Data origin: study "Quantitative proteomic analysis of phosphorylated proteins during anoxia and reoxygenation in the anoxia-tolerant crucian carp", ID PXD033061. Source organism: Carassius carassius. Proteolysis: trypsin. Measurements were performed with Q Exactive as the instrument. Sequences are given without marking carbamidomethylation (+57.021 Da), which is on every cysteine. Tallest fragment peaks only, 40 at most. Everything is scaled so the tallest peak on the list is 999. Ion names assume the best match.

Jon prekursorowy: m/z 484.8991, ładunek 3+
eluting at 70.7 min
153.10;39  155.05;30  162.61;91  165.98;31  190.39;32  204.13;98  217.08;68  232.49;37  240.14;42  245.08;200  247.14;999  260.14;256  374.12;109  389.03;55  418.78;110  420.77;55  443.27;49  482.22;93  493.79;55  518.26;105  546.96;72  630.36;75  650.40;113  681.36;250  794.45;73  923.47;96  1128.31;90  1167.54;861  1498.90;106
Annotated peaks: 155.05 is b2-H2O, 204.13 is y2, 374.12 is internal DEE, 482.22 is y4, 518.26 is y9-NH3++, 681.36 is y6, 794.45 is y7, 923.47 is y8, 1167.54 is y10
Assignment: DGIDEEIAKYDGK, secure
Modifications: none | Molecular formula: C62H97N15O25 | Calculated mass: 1451.6780 Da | Precursor mass error: -1.7 ppm | Bond coverage: 6 of 12 | Precursor neutral mass: 1451.675 Da | Residues whose order the peaks leave open: D1-I3, D4-E5, A8-K9, Y10-D11, G12-K13